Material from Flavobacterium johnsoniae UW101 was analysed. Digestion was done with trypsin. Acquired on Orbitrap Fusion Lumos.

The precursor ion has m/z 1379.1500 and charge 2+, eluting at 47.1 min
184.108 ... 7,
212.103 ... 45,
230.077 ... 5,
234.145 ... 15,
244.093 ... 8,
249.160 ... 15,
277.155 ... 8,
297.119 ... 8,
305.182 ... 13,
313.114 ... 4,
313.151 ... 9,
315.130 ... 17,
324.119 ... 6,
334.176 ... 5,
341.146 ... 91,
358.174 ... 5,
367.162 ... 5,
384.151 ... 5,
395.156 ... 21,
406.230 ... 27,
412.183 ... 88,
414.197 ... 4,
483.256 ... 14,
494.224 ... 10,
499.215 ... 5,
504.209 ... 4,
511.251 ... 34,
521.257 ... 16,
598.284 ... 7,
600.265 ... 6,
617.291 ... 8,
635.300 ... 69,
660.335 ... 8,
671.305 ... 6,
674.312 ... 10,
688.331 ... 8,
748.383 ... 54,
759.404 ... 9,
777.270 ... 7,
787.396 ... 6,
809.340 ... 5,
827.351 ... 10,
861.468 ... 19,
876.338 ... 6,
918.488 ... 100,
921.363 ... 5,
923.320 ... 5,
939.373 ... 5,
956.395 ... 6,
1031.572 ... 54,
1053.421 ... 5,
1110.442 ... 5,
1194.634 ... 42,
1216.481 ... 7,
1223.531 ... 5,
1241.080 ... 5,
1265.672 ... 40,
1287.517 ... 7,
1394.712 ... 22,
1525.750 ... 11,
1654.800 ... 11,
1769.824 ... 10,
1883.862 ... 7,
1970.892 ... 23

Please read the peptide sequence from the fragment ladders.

With a charge of 2+, the precursor at m/z 1379.1500 amounts to 2756.285 Da as a neutral molecule.

y ladder, read from the C-terminal end, beginning with water plus a proton (19.018):
y2 234.145: +215.127 = possibly K + S (order not shown)
y3 305.182: +71.037 = A
y4 406.230: +101.048 = T
y5 521.257: +115.027 = D
y6 635.300: +114.043 = N
y7 748.383: +113.083 = L/I
y8 861.468: +113.085 = L/I
y9 918.488: +57.020 = G
y10 1031.572: +113.084 = L/I
y11 1194.634: +163.062 = Y
y12 1265.672: +71.038 = A
y13 1394.712: +129.040 = E
y14 1525.750: +131.038 = M
y15 1654.800: +129.050 = E
y16 1769.824: +115.024 = D
y17 1883.862: +114.038 = N
y18 1970.892: +87.030 = S
Taking the last y ion from MH+ leaves 786.40 = a gap of unknown composition

b series (read from the N-terminus; start 1.007, a proton):
b2 277.155: +276.148 = possibly L/I + Y (order not shown)
b? 617.291: +340.136 = a gap of unknown composition
b? 688.331: +71.040 = A
b? 787.396: +99.065 = V

So far the sequence reads (276.148 Da)(340.136 Da)AVSNDEMEAYLGLLNDTA(215.127 Da), with masses in place of the unread parts. I and L are not distinguished.

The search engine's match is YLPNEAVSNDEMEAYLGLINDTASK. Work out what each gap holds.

276.148 = YL (calculated 276.147)
340.136 = PNE (calculated 340.138)
215.127 = SK (calculated 215.127)
The whole peptide comes to 2756.285 Da, against 2756.285 measured.

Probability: 99%
Explained peaks:
  184.108 int(PN-CO)
  212.103 int(PN)
  230.077 int(ND)
  234.145 y2
  244.093 int(NE)
  249.160 a2
  277.155 b2
  297.119 int(NEA-H2O)
  305.182 y3
  315.130 int(NEA)
  334.176 int(YLG)
  341.146 int(PNE)
  406.230 y4
  412.183 int(PNEA)
  414.197 int(NEAV)
  511.251 int(PNEAV)
  521.257 y5
  598.284 int(PNEAVS)
  600.265 b5-NH3
  617.291 b5
  635.300 y6
  660.335 a6
  671.305 b6-NH3
  688.331 b6
  748.383 y7
  759.404 a7
  787.396 b7
  861.468 y8
  918.488 y9
  1031.572 y10
  1194.634 y11
  1241.080 y23++
  1265.672 y12
  1394.712 y13
  1525.750 y14
  1654.800 y15
  1769.824 y16
  1883.862 y17
  1970.892 y18